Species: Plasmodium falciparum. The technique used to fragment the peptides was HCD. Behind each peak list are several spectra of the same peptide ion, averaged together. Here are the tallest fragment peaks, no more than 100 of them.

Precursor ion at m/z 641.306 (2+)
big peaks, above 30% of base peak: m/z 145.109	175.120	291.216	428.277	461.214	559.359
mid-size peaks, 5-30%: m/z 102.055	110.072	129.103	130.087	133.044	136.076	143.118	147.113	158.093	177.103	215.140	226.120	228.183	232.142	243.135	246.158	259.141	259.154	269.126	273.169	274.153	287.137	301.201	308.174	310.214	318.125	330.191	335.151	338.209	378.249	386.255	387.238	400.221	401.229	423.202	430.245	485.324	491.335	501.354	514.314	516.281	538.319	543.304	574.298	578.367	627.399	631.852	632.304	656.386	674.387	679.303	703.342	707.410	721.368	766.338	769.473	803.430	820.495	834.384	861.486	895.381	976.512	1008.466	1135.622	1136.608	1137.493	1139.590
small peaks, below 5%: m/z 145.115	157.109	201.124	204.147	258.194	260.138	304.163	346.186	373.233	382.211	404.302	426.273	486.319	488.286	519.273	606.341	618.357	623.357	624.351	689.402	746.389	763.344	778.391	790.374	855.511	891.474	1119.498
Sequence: [iTRAQ4plex]-ELESC[Carbamidomethyl]AIC[Carbamidomethyl]R
Conf.: 99%
Runners-up: -
Modified residues: an iTRAQ 4-plex tag on the N-terminus, carbamidomethylation on C5 and carbamidomethylation on C8
Elemental formula: C48[13C]3H88N15[15N]O18S2
Calculated mass: 1280.5975 Da
Bond coverage: 8 of 8
Identified fragments: 175.120 -> y1, 145.109 -> intact tag, 274.153 -> b1, 1008.466 -> y8, 766.338 -> y6, 246.158 -> a1, 895.381 -> y7, 158.093 -> y1-NH3, 318.125 -> y2-NH3, 516.281 -> b3, 102.055 -> immonium E, 387.238 -> b2, 834.384 -> b6, 335.151 -> y2, 679.303 -> y5, 632.304 -> precursor-H2O^2+, 133.044 -> immonium C(cam), 488.286 -> a3, 763.344 -> b5, 519.273 -> y4, 260.138 -> y4^2+, 157.109 -> y1-H2O